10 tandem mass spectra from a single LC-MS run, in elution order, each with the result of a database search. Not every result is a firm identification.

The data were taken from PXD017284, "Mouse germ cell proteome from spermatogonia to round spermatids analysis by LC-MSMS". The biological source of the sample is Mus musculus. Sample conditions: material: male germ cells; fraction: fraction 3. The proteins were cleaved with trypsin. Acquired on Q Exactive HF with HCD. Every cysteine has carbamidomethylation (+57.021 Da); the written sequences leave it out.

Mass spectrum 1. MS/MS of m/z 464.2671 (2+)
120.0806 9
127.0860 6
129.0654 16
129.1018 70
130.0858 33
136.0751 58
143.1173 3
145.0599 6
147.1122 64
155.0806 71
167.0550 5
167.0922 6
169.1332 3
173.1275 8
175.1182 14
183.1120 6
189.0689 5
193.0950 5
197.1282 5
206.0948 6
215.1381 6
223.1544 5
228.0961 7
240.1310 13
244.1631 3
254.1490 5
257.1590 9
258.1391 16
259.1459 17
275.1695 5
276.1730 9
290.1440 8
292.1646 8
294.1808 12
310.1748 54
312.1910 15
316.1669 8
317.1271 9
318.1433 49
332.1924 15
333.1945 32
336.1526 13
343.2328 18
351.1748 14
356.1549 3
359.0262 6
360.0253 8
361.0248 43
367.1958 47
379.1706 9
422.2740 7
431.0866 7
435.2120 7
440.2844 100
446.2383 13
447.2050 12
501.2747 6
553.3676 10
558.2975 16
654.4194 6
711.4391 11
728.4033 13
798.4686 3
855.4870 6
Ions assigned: 147.1122 (y1 +K); 343.2328 (y3 +PV); 440.2844 (y4 +P); 553.3676 (y5 +L); 654.4194 (y6 +T); 711.4391 (y7 +G); 798.4686 (y8 +S); 855.4870 (y9 +G); 129.0654 (b2 +AG); 129.1018 (y1-H2O); 130.0858 (y1-NH3); 422.2740 (y4-H2O); 356.1549 (b5-H2O); 294.1808 (int. PPV); 312.1910 (int. TLP)
Match: AGSGTLPPVK via the M+1 peak (prob. 99%)
Modified residues: none | Theoretical neutral mass: 925.5233 Da | Matched intensity: 35% | Measured neutral mass: 926.520 Da (M+1 peak) | Order not shown by the fragments: P8-V9

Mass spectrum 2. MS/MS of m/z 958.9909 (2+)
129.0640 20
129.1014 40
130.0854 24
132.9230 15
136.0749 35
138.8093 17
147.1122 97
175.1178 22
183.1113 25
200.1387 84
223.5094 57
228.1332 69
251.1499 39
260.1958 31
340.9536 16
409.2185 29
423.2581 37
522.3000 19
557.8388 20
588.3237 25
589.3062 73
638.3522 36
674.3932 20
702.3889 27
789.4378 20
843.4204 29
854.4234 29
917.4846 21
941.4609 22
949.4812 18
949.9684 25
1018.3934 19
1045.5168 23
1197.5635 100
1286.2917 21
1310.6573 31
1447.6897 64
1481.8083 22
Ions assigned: 147.1122 (y1 +K); 260.1958 (y2 +L); 423.2581 (y3 +Y); 638.3522 (y5 +SQ); 854.4234 (y7 +SE); 1197.5635 (y10 +SQQ); 1310.6573 (y11 +L); 228.1332 (b2 +QV); 129.1014 (y1-H2O); 130.0854 (y1-NH3); 588.3237 (b5-H2O); 589.3062 (b5-NH3); 702.3889 (b6-NH3); 917.4846 (b8-NH3); 200.1387 (a2); 949.4812 (precursor-H2O^2); 251.1499 (int. HL); 136.0749 (Imm-Y)
Match: QVLQHLSQQSESQYLK via the M+1 peak (prob. 99%)
Modified residues: none | Theoretical neutral mass: 1914.9799 Da | Matched intensity: 62% | Measured neutral mass: 1915.967 Da (M+1 peak) | Order not shown by the fragments: Q1-V2, L3-H5, S7-Q9, S10-E11, S12-Q13

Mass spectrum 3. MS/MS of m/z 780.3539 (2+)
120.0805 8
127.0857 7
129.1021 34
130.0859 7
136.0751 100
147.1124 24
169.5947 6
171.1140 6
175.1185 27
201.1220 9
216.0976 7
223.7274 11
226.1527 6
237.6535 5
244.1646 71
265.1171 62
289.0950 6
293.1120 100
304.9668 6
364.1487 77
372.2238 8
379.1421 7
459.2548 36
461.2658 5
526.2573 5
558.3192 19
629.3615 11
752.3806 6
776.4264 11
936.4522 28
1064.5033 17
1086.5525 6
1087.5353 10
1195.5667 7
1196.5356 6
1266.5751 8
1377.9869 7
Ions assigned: 147.1124 (y1 +K); 244.1646 (y2 +P); 372.2238 (y3 +Q); 459.2548 (y4 +S); 558.3192 (y5 +V); 629.3615 (y6 +A); 776.4264 (y7 +F); 936.4522 (y8 +C); 1064.5033 (y9 +Q); 1195.5667 (y10 +M); 1266.5751 (y11 +A); 293.1120 (b2 +YE); 364.1487 (b3 +A); 129.1021 (y1-H2O); 130.0859 (y1-NH3); 226.1527 (y2-H2O); 265.1171 (a2); 171.1140 (int. AV); 216.0976 (int. SQ); 289.0950 (int. QC); 379.1421 (int. CFA); 120.0805 (Imm-F); 136.0751 (Imm-Y)
Match: YEAMQCFAVSQPK via the M+1 peak (prob. 99%)
Modified residues: only the fixed ones | Theoretical neutral mass: 1557.6956 Da | Matched intensity: 85% | Measured neutral mass: 1558.693 Da (M+1 peak) | Order not shown by the fragments: Y1-E2

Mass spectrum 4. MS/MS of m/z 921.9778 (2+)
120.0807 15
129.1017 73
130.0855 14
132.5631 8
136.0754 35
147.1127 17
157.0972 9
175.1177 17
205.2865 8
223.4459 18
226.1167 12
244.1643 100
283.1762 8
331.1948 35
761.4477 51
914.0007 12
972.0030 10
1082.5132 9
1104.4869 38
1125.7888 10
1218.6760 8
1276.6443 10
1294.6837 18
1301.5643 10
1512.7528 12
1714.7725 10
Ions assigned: 147.1127 (y1 +K); 244.1643 (y2 +P); 331.1948 (y3 +S); 1294.6837 (y12); 1104.4869 (b9); 1512.7528 (b13); 129.1017 (y1-H2O); 130.0855 (y1-NH3); 120.0807 (Imm-F); 136.0754 (Imm-Y)
Match: KYEQGFITDPVVLSPK, carrying a sodium ion in place of a proton (+21.982 Da) at an undetermined site (prob. 40%)
Measured neutral mass: 1841.941 Da

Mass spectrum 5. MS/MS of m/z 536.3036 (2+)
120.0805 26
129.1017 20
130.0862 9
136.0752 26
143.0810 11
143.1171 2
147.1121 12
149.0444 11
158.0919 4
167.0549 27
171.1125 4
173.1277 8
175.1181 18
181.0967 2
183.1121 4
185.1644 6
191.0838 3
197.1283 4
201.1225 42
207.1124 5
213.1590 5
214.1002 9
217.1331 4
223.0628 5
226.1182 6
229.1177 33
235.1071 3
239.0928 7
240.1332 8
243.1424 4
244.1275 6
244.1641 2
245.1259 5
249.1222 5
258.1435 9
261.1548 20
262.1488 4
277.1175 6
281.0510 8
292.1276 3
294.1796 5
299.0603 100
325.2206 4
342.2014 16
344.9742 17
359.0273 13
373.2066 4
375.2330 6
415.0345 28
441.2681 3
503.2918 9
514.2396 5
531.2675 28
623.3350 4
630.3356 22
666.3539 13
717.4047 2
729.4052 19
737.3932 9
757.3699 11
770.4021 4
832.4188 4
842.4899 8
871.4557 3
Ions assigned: 175.1181 (y1 +R); 531.2675 (y4 +PMQ); 630.3356 (y5 +V); 729.4052 (y6 +V); 842.4899 (y7 +L); 229.1177 (b2 +DL); 342.2014 (b3 +L); 441.2681 (b4 +V); 158.0919 (y1-NH3); 514.2396 (y4-NH3); 201.1225 (a2)
Match: DLLVVPMQR via the M+1 peak (prob. 99%)
Modified residues: none | Theoretical neutral mass: 1069.5954 Da | Matched intensity: 27% | Measured neutral mass: 1070.593 Da (M+1 peak) | Order not shown by the fragments: D1-L2, P6-Q8

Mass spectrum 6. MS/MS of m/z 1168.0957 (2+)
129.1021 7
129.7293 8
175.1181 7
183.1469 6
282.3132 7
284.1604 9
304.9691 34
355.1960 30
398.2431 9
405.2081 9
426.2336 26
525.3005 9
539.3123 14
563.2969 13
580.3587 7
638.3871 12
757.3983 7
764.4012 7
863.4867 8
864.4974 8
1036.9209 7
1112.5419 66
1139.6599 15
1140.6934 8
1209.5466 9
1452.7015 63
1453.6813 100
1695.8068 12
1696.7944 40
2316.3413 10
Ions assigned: 175.1181 (y1 +R); 405.2081 (y3 +TE); 1112.5419 (y10); 1452.7015 (y13 +PQD); 1695.8068 (y16 +GSV); 539.3123 (b6); 638.3871 (b7 +V); 1209.5466 (y11-H2O); 863.4867 (b10-H2O); 183.1469 (a2); 284.1604 (int. PSV); 355.1960 (int. PSVA); 426.2336 (int. PSVAA); 525.3005 (int. PSVAAV); 864.4974 (b10-H2O iso1)
Match: LPSVAAVGSVPQDPAAHMSITER via the M+2 peak (prob. 90%)
Modified residues: none | Theoretical neutral mass: 2332.1845 Da | Matched intensity: 51% | Measured neutral mass: 2334.177 Da (M+2 peak) | Order not shown by the fragments: L1-A6, G8-V10, P11-D13, P14-I20, T21-E22

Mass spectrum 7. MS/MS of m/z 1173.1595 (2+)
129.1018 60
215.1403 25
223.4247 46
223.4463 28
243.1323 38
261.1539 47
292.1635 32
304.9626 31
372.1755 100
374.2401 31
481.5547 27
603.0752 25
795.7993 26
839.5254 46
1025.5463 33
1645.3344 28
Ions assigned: 261.1539 (y2 +NK); 374.2401 (y3 +I); 839.5254 (y8); 243.1323 (b2 +EL); 372.1755 (b3 +E); 129.1018 (y1-H2O); 215.1403 (a2); 292.1635 (int. YK)
Match: ELELYKEELQTKPALLAINK via the M+2 peak (prob. 90%)
Modified residues: none | Theoretical neutral mass: 2342.3097 Da | Matched intensity: 61% | Measured neutral mass: 2344.304 Da (M+2 peak) | Order not shown by the fragments: E1-L2, L4-K12, P13-A17, N19-K20

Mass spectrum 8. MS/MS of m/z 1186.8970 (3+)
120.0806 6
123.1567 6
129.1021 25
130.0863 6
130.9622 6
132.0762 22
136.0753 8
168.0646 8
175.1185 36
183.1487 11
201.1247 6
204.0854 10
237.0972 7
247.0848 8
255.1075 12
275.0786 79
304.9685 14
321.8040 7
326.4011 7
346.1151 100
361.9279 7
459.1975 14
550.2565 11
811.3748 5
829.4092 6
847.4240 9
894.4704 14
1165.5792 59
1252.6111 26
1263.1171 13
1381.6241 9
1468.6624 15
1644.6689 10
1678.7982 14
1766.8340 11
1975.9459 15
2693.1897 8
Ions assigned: 175.1185 (y1 +R); 894.4704 (y8); 1165.5792 (y11 +PSS); 1252.6111 (y12 +S); 1381.6241 (y13 +E); 1468.6624 (y14 +S); 1678.7982 (y16 +PI); 1975.9459 (y19 +PLS); 1263.1171 (y24^2); 275.0786 (b2 +NC); 346.1151 (b3 +A); 459.1975 (b4 +L); 247.0848 (a2); 550.2565 (int. PDLHS); 136.0753 (Imm-Y)
Match: NCALSMDQIPDLHSPLSPISESPSSPAYSTVTR via the M+1 peak (prob. 90%)
Modified residues: only the fixed ones | Theoretical neutral mass: 3556.6814 Da | Matched intensity: 67% | Measured neutral mass: 3557.669 Da (M+1 peak) | Order not shown by the fragments: N1-C2, S5-I9, P10-S14, P15-S17, P18-I19, P23-S25, P26-T32

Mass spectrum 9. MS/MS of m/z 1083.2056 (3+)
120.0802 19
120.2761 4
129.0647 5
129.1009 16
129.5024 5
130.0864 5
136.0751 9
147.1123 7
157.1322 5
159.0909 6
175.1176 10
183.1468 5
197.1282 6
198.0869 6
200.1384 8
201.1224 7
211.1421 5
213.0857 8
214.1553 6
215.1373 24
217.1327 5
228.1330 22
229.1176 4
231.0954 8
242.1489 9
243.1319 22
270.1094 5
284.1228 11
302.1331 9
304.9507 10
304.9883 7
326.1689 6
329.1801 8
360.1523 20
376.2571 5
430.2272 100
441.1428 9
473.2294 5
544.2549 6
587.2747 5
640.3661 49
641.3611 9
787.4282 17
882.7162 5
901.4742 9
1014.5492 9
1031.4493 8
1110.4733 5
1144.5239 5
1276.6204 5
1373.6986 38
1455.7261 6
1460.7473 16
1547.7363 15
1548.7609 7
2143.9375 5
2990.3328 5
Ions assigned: 147.1123 (y1 +K); 430.2272 (y4 +PGE); 640.3661 (y6 +PL); 787.4282 (y7 +F); 901.4742 (y8 +N); 1014.5492 (y9 +L); 1373.6986 (y12 +PFD); 1460.7473 (y13 +S); 1547.7363 (y14 +S); 243.1319 (b2 +LE); 473.2294 (b4 +TE); 544.2549 (b5 +A); 1031.4493 (b10); 1144.5239 (b11 +L); 129.1009 (y1-H2O); 130.0864 (y1-NH3); 326.1689 (b3-H2O); 215.1373 (a2); 183.1468 (int. PL-CO); 200.1384 (int. LN-CO); 201.1224 (int. LS); 211.1421 (int. PL); 213.0857 (int. ET-H2O); 214.1553 (int. QL-CO); 228.1330 (int. LN); 229.1176 (int. DL); 231.0954 (int. ET); 242.1489 (int. QL); 284.1228 (int. PGE); 302.1331 (int. TEA); 329.1801 (int. LNT); 360.1523 (int. PFD); 587.2747 (int. PFDLN); 120.0802 (Imm-F)
Match: LETEASSGQQLNTLNLSSPFDLNFPLPGEK via the M+1 peak (prob. 90%)
Modified residues: none | Theoretical neutral mass: 3245.6092 Da | Matched intensity: 78% | Measured neutral mass: 3246.595 Da (M+1 peak) | Order not shown by the fragments: L1-E2, T3-E4, S6-Q10, N12-L16, P19-D21, P25-L26, P27-E29

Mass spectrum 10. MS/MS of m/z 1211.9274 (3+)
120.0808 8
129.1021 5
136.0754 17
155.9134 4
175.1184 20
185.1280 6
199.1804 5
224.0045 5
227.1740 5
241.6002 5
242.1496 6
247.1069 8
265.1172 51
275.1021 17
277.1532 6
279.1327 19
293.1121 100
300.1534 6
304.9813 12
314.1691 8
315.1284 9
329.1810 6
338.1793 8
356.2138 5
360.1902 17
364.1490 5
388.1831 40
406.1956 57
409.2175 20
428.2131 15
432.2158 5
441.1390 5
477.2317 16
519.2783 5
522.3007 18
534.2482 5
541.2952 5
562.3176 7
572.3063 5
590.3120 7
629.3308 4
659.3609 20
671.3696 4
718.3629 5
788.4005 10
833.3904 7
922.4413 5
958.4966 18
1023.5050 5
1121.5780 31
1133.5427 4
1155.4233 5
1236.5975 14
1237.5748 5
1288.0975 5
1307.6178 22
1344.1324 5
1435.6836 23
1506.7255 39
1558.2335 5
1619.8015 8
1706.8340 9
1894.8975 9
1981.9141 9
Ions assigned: 175.1184 (y1 +R); 338.1793 (y2 +Y); 409.2175 (y3 +A); 522.3007 (y4 +L); 659.3609 (y5 +H); 788.4005 (y6 +E); 958.4966 (y8 +GL); 1121.5780 (y9 +Y); 1236.5975 (y10 +D); 1307.6178 (y11 +A); 1435.6836 (y12 +Q); 1506.7255 (y13 +A); 1619.8015 (y14 +I); 1706.8340 (y15 +S); 1894.8975 (y17 +ST); 1981.9141 (y18 +S); 1344.1324 (y24^2); 293.1121 (b2 +EY); 406.1956 (b3 +L); 519.2783 (b4 +L); 590.3120 (b5 +A); 718.3629 (b7 +GA); 833.3904 (b8 +D); 275.1021 (b2-H2O); 388.1831 (b3-H2O); 572.3063 (b5-H2O); 629.3308 (b6-H2O); 265.1172 (a2); 562.3176 (a5); 185.1280 (int. LA); 199.1804 (int. LL-CO); 227.1740 (int. LL); 242.1496 (int. LAG); 277.1532 (int. YL); 300.1534 (int. ADI); 315.1284 (int. QAD); 356.2138 (int. IIE); 120.0808 (Imm-F); 136.0754 (Imm-Y)
Match: EYLLAGADIIETNTFSSTSIAQADYGLEHLAYR via the M+1 peak (prob. 90%) / EYLLAGADIIETN(deam)TFSSTSIAQADYGLEHLAYR (prob. 10%)
The 1 Da shift has two readings: isotope or deamidation.
Modified residues: none | Theoretical neutral mass: 3631.7682 Da | Matched intensity: 78% | Measured neutral mass: 3632.760 Da (M+1 peak) | Order not shown by the fragments: E1-Y2, G6-A7, I10-F15, S17-T18, G26-L27